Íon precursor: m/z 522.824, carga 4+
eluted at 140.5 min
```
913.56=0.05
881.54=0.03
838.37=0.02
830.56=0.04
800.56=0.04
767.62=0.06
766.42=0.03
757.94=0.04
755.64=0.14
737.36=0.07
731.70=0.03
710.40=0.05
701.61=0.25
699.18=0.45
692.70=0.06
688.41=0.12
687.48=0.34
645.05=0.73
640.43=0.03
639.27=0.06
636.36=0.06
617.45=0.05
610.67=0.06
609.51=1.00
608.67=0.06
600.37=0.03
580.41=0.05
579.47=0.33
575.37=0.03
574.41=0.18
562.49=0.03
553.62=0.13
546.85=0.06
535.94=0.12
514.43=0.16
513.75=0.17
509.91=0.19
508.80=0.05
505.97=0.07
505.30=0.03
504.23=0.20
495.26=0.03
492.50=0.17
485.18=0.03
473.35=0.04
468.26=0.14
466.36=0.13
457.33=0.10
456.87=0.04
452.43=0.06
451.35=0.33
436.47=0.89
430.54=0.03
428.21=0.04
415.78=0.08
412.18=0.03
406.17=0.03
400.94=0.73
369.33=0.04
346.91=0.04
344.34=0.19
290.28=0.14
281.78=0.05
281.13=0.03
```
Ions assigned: 290.28 (y2 2+); 344.34 (b4 2+); 400.94 (b5 2+); 436.47 (b6 2+); 451.35 (y1); 452.43 (y1 M+1); 457.33 (b2-H2O); 492.50 (y5 2+); 509.91 (b7 2+); 535.94 (y6 2+); 553.62 (b8 2+); 574.41 (b3); 575.37 (b3 M+1); 579.47 (y2); 580.41 (y2 M+1); 609.51 (y7 2+); 645.05 (y8 2+); 687.48 (b4); 688.41 (b4 M+1); 699.18 (b10 2+); 701.61 (y9 2+); 755.64 (b11 2+); 757.94 (y10 2+); 800.56 (b5)
Putative peptide: [TMTpro]-GLVLIAFSQYLQK[TMTpro]
Confidence: 99%
PTMs: a TMTpro tag on the N-terminus and a TMTpro tag on K13
Molecular formula: C87[13C]14H164N18[15N]4O24
Calculated monoisotopic mass: 2087.2640 Da
Intensity explained: 74%
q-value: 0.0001
Order not fixed by the main ion series: G1-V3, Q9-Y10

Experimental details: The analysed material came from Mus musculus. Recorded for this sample: material: retina; mixed conditions: nine mouse strains at 4, 12 and 18 months, both sexes, plus pooled carrier channel. The enzyme used for digestion was trypsin. Instrument: Orbitrap Eclipse, CID. Fragment tolerance: 0.5 m/z.